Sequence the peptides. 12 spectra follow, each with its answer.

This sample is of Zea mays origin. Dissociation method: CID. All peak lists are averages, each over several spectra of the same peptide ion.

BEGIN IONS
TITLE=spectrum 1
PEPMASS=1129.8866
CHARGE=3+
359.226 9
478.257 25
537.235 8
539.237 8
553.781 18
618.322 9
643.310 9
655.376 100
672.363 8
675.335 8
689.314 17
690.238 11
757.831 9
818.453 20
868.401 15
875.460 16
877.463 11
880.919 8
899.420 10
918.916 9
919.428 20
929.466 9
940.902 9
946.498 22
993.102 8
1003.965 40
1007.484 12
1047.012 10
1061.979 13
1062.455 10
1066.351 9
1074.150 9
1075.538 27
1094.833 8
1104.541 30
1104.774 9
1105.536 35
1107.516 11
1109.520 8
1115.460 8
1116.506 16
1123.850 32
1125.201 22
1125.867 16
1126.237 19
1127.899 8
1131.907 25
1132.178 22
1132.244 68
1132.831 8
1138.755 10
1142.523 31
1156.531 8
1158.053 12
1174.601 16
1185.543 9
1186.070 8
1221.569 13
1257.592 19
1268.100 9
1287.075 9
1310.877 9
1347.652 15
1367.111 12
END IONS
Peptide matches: {"SIATWLQENHDGSTGLSTDSLVEAGYPGAAALR": "90%"}
Matched peaks:
y3+ 359.226
y7+ 655.376
b6+ 672.363
y8+ 818.453
y9+ 875.460
b17++ 899.420
b8+ 929.466
b18-H2O++ 940.902
y10+ 946.498
b19++ 1007.484
y22++ 1047.012
y11+ 1075.538
y23++ 1104.541
b21++ 1107.516
precursor-H2O+++ 1123.850
y12+ 1174.601
b23++ 1221.569
b26++ 1367.111

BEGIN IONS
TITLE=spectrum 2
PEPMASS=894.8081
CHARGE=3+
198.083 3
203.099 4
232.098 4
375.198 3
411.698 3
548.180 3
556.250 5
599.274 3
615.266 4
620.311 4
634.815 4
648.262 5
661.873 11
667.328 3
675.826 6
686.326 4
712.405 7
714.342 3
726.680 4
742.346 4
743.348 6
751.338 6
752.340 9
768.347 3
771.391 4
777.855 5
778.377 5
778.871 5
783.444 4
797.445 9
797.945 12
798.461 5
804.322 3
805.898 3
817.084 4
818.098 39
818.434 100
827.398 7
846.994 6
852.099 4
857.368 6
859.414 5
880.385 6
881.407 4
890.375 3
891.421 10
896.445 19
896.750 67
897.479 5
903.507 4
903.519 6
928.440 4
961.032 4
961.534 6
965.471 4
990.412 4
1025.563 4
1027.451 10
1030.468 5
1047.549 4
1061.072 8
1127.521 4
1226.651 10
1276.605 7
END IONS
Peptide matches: {"TEPSFAEDLVGITGIQGAIKPTPANR": "90%"}
Matched peaks:
a2+ 203.099
b6-H2O+ 615.266
y13++ 661.873
y14++ 712.405
y7+ 783.444
y16++ 797.445
y16++ iso1 797.945
y24+++ 818.098
y24+++ iso1 818.434
y17++ 846.994
y18++ 903.519
y19++ 961.032
y19++ iso1 961.534
b9+ 990.412
y20++ 1025.563
y21++ 1061.072
y24++ 1226.651

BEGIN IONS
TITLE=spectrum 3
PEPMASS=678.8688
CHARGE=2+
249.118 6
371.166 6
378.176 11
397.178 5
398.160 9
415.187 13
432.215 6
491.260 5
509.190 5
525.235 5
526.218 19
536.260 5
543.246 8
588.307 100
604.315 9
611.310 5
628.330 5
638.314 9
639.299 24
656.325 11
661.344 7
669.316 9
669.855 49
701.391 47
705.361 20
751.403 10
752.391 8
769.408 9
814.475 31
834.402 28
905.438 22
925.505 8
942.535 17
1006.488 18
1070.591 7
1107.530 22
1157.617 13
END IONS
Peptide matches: {"QASQQLLPLC(cam)AK": "99%"}
Matched peaks:
internal-PLC(cam) 371.166
y3+ 378.176
b4-H2O+ 397.178
b4-NH3+ 398.160
b4+ 415.187
y4+ 491.260
b5-H2O+ 525.235
b5-NH3+ 526.218
b5+ 543.246
y5+ 588.307
a6+ 628.330
b6-H2O+ 638.314
b6-NH3+ 639.299
b6+ 656.325
precursor-H2O++ 669.855
y6+ 701.391
b7-H2O+ 751.403
b7-NH3+ 752.391
b7+ 769.408
y7+ 814.475
y8-NH3+ 925.505
y8+ 942.535
y9+ 1070.591
y10+ 1157.617

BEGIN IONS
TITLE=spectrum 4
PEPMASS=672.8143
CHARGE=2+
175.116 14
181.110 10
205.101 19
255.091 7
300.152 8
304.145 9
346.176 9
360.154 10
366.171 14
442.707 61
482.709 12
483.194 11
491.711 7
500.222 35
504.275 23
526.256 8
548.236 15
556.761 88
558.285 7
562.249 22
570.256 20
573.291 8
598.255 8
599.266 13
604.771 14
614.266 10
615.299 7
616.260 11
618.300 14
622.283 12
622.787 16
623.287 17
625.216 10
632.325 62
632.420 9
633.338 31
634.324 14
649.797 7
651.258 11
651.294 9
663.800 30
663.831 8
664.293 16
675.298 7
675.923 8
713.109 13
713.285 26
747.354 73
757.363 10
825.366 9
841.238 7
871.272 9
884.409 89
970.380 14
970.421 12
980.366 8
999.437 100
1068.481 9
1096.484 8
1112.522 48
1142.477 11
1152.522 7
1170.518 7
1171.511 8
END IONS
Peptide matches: {"TMIDHDQETVR": "99%"}
Matched peaks:
y1+ 175.116
a2+ 205.101
b3+ 346.176
internal-MID 360.154
internal-IDH 366.171
y7++ 442.707
y8-NH3++ 491.711
y8++ 500.222
y4+ 504.275
y9++ 556.761
a5+ 570.256
b5+ 598.255
y5-NH3+ 615.299
y10++ 622.283
y10++ iso1 622.787
y10++ iso2 623.287
y5+ 632.325
y5+ iso1 633.338
precursor-H2O++ 663.800
precursor-NH3++ 664.293
b6+ 713.285
y6+ 747.354
y7+ 884.409
b8+ 970.380
y8+ 999.437
y9+ 1112.522

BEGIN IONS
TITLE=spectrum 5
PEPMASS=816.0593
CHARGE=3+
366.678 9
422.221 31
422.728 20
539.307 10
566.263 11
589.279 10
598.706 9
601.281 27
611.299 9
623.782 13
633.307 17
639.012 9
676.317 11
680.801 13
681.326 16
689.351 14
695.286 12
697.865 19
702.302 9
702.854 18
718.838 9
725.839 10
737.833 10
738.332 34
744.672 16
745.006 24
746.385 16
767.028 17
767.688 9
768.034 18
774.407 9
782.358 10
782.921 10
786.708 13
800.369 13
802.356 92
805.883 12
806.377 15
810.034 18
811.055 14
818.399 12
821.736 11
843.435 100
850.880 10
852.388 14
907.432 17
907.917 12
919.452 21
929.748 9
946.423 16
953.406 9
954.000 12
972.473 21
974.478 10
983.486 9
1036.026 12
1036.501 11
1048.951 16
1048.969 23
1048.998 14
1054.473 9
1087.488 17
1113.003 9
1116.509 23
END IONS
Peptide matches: {"TLHDVLHEGEDLDEPLSWNAR": "90%"}
Matched peaks:
y7++ 422.221
y7++ iso1 422.728
b10++ 566.263
b11++ 623.782
y5+ 633.307
b13++ 737.833
y19+++ 744.672
y19+++ iso1 745.006
y6+ 746.385
y20+++ 782.358
b14++ 802.356
precursor-H2O+++ 810.034
y7+ 843.435
b15++ 850.880
b16++ 907.432
y8+ 972.473
y9+ 1087.488
y19++ 1116.509

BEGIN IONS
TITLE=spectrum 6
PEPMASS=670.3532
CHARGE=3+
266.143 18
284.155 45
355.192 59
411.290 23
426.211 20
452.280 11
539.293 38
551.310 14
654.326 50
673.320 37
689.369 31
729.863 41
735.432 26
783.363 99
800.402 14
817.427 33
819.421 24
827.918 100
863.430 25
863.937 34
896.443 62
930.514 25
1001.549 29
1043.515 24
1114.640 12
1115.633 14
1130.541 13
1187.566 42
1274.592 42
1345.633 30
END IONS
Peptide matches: {"SPVAPVLASGSFLEDLHNR": "99%"}
Matched peaks:
b3-H2O+ 266.143
b3+ 284.155
b4+ 355.192
y3+ 426.211
y4+ 539.293
b6+ 551.310
y5+ 654.326
y12++ 673.320
y13++ 729.863
b8+ 735.432
y6+ 783.363
y15++ 827.918
y16++ 863.430
y16++ iso1 863.937
y7+ 896.443
y8+ 1043.515
y9+ 1130.541
y10+ 1187.566
y11+ 1274.592
y12+ 1345.633

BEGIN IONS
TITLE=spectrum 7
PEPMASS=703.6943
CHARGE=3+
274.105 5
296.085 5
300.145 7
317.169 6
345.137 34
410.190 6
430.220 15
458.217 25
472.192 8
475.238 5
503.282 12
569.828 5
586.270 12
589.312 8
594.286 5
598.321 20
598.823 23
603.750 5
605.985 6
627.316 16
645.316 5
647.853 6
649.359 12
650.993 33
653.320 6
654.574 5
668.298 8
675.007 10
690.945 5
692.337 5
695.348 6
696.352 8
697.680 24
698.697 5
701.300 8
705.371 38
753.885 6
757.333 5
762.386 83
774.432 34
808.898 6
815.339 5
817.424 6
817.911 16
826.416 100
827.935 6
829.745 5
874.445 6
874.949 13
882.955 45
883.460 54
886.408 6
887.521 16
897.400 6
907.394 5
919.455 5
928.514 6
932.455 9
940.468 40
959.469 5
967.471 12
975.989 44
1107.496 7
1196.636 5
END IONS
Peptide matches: {"SAADLQDNVGGGHLATVVTGAR": "99%"}
Matched peaks:
internal-ADL 300.145
b4+ 345.137
a5+ 430.220
b5+ 458.217
internal-DLQD 472.192
y5+ 503.282
b6+ 586.270
y13-H2O++ 589.312
y13++ 598.321
y13++ iso1 598.823
y19+++ 627.316
y14++ 647.853
y20+++ 650.993
b14++ 668.298
y15-NH3++ 696.352
precursor-H2O+++ 697.680
b7+ 701.300
y16-NH3++ 753.885
y16++ 762.386
y8+ 774.432
b8+ 815.339
y17-NH3++ 817.911
y17++ 826.416
y18-NH3++ 874.445
y18++ 882.955
y18++ iso1 883.460
y9+ 887.521
b20++ 932.455
y19++ 940.468
y20-NH3++ 967.471
y20++ 975.989

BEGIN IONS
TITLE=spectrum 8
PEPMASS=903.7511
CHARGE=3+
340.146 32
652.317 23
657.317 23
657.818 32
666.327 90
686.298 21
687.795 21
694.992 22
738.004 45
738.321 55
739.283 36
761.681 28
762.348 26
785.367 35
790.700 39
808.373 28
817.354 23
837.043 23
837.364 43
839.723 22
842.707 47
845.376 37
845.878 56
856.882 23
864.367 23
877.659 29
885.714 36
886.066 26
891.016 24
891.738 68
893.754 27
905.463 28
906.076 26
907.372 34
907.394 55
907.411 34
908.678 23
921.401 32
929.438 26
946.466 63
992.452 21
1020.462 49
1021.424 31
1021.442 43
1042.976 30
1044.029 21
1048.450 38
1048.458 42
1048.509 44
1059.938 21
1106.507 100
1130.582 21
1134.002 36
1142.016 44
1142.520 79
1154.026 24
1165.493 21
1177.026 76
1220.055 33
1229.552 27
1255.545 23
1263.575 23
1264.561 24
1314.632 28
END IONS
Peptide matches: {"QPSATNSFLTGNIDNEVGHTQASSSF": "90%"}
Matched peaks:
y3+ 340.146
b7+ 686.298
y8+ 864.367
y9+ 921.401
b9-NH3+ 929.438
b9+ 946.466
y10+ 1020.462
b21++ 1106.507
b22++ 1142.016
b22++ iso1 1142.520
b23-NH3++ 1177.026
b24-H2O++ 1220.055
y12+ 1263.575
y12+ iso1 1264.561
b13-NH3+ 1314.632

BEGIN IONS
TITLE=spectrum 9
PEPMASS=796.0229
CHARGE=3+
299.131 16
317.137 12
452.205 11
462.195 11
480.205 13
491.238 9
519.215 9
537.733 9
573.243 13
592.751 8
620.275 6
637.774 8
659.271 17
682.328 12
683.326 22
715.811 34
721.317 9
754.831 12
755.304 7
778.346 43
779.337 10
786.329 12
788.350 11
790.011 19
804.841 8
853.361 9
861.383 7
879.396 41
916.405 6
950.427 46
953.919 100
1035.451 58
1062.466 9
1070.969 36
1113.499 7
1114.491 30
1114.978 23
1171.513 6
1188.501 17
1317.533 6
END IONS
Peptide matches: {"TGSAYGQQGHTGGAYATGTEGTGEK": "99%"}
Matched peaks:
b4-H2O+ 299.131
b4+ 317.137
a5+ 452.205
b5-H2O+ 462.195
b5+ 480.205
y5+ 491.238
b6-H2O+ 519.215
b12++ 573.243
b13-H2O++ 592.751
y6+ 620.275
y7+ 721.317
y8+ 778.346
y8+ iso1 779.337
y17-H2O++ 788.350
precursor-H2O+++ 790.011
b17++ 804.841
y18++ 861.383
y9+ 879.396
y19-H2O++ 916.405
y10+ 950.427
y20++ 953.919
y21++ 1035.451
y22-NH3++ 1062.466
y22++ 1070.969
y11+ 1113.499
y23++ 1114.491
y23++ iso1 1114.978

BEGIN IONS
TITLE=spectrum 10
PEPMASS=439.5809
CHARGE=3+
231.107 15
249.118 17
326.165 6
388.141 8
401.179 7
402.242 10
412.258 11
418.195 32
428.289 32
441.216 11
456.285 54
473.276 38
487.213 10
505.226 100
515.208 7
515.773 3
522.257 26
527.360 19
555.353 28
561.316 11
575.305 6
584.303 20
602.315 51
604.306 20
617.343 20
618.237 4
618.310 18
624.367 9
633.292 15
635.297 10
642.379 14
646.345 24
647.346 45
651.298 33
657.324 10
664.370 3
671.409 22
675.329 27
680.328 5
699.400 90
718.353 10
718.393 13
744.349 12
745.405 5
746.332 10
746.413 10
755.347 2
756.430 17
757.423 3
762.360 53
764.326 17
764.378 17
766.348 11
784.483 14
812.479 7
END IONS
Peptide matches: {"RVTVVSGLSGADR": "99%"}
Matched peaks:
y4+ 418.195
a4+ 428.289
b4+ 456.285
y5-H2O+ 487.213
y5+ 505.226
a5+ 527.360
b5+ 555.353
y6+ 618.310
b6-H2O+ 624.367
b6+ 642.379
y7-H2O+ 657.324
a7+ 671.409
y7+ 675.329
b7+ 699.400
y8-H2O+ 744.349
y8+ 762.360
a8+ 784.483
b8+ 812.479

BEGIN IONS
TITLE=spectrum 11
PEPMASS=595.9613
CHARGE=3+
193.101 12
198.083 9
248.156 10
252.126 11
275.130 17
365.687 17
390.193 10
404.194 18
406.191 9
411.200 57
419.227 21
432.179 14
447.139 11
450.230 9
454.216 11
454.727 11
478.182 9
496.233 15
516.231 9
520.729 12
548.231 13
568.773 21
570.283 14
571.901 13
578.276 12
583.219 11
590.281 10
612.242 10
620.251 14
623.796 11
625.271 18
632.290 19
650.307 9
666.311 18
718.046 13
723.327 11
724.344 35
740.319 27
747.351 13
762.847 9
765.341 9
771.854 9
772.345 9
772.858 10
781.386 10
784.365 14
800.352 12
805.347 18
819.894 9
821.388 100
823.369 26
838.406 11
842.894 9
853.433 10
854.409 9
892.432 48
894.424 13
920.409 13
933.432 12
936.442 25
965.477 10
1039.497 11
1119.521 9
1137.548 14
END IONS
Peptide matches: {"SIFASGSPFAPVEYEGK": "99%"}
Matched peaks:
y7++ 411.200
b4+ 419.227
y4+ 496.233
y10++ 568.773
precursor-NH3+++ 590.281
y5+ 625.271
b7-H2O+ 632.290
b7+ 650.307
y6+ 724.344
b8+ 747.351
y15-H2O++ 784.365
y7+ 821.388
y8+ 892.432
b9+ 894.424
y9+ 1039.497
y10-NH3+ 1119.521

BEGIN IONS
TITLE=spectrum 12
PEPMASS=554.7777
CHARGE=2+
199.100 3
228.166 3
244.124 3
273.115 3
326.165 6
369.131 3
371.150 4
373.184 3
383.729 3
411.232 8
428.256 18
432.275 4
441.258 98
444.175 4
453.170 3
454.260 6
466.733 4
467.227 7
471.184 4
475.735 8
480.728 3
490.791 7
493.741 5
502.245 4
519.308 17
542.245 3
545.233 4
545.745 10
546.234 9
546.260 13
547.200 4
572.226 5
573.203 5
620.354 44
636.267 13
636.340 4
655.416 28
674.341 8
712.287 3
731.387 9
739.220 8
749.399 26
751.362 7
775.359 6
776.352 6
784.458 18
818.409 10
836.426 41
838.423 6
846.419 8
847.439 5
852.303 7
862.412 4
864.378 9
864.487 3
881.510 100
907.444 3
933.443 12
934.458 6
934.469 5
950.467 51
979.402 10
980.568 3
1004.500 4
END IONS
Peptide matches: {"SANSETSAITK": "99%"}
Matched peaks:
b3+ 273.115
y4+ 432.275
y9-H2O++ 466.733
y9-NH3++ 467.227
b5-H2O+ 471.184
y9++ 475.735
y10-H2O++ 502.245
y5+ 519.308
precursor-NH3++ 546.260
b6-H2O+ 572.226
b6-NH3+ 573.203
y6+ 620.354
y7-H2O+ 731.387
y7+ 749.399
y8-H2O+ 818.409
y8+ 836.426
y9-NH3+ 933.443
y9-NH3+ iso1 934.458
y9+ 950.467